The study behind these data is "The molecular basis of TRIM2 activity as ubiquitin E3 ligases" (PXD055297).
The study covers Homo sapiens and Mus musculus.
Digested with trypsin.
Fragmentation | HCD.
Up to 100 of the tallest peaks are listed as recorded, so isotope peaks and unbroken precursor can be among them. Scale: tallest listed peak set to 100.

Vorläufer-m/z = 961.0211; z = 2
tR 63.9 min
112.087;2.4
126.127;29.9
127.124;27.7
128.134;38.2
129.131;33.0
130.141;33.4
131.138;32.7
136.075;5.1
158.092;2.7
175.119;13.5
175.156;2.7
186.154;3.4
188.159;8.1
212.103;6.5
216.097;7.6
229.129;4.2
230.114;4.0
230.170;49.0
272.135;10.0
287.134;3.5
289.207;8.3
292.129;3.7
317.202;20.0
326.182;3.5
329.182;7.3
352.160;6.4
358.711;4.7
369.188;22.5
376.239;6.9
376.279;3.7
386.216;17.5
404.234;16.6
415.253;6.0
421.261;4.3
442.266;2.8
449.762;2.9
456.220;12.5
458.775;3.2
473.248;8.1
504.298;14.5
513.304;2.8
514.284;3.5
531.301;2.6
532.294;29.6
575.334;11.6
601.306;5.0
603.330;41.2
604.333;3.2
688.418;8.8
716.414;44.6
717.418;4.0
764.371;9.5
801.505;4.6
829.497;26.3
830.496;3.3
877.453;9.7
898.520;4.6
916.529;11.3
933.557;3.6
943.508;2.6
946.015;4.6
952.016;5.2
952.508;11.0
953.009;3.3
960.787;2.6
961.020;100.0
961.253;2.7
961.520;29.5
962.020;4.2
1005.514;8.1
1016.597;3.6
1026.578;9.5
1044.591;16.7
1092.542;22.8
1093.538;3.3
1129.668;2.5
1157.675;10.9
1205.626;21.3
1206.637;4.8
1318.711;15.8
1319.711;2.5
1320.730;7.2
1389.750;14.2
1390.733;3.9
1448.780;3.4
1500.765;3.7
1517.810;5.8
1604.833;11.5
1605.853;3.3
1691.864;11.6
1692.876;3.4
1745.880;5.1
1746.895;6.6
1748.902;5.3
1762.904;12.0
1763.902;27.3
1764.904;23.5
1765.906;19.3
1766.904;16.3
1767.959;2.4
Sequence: (tmt)-SSQALLSQLYQSPNR
Probability correct: 99%
Formula: C80[13C]4H138N23[15N]O27
Monoisotopic mass: 1920.0268 Da
Precursor mass error: +0.5 ppm
Intensity explained: 82%
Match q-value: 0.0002
Precursor neutral mass: 1920.028 Da
Order not shown by the fragments: P13-N14
Explained peaks: precursor²⁺ 961.02 | whole tag 230.17 | b5 716.41 | b4 603.33 | reporter 128.13 | reporter 130.14 | reporter 129.13 | reporter 131.14 | reporter 126.13 | b3 532.29 | precursor²⁺ isotope 961.52 | reporter 127.12 | b6 829.50 | y9 1092.54 | y3-NH3 369.19 | y10 1205.63 | b1 317.20 | y3 386.22 | b8 1044.59 | b2 404.23 | y11 1318.71 | a3 504.30 | y12 1389.75 | y1 175.12 | y4-NH3 456.22 | a4 575.33 | y14 1604.83 | b7 916.53 | precursor-NH3²⁺ 952.51 | b9 1157.68 | y2-NH3 272.14 | y7 877.45 | b8-H2O 1026.58 | y6 764.37 | a5 688.42 | a1 289.21 | y8 1005.51 | y4 473.25 | internal-SQ 216.10 | internal-LSQ 329.18 | b10 1320.73 | a2 376.24 | internal-PN 212.10 | y13 1517.81 | precursor-H2O²⁺ 952.02 | Y immonium 136.08 | y5 601.31 | y10 isotope 1206.64 | a6 801.51 | b7-H2O 898.52 | precursor²⁺ 2nd isotope 962.02 | b5 isotope 717.42 | y13-NH3 1500.77 | internal-YQ 292.13 | a8 1016.60 | internal-SQA 287.13 | b3-H2O 514.28 | b11 1448.78 | precursor-NH3²⁺ isotope 953.01 | y9 isotope 1093.54 | b6 isotope 830.50 | b4 isotope 604.33 | internal-LLSQ 442.27 | y1-NH3 158.09 | y11 isotope 1319.71 | R-NH3 immonium 112.09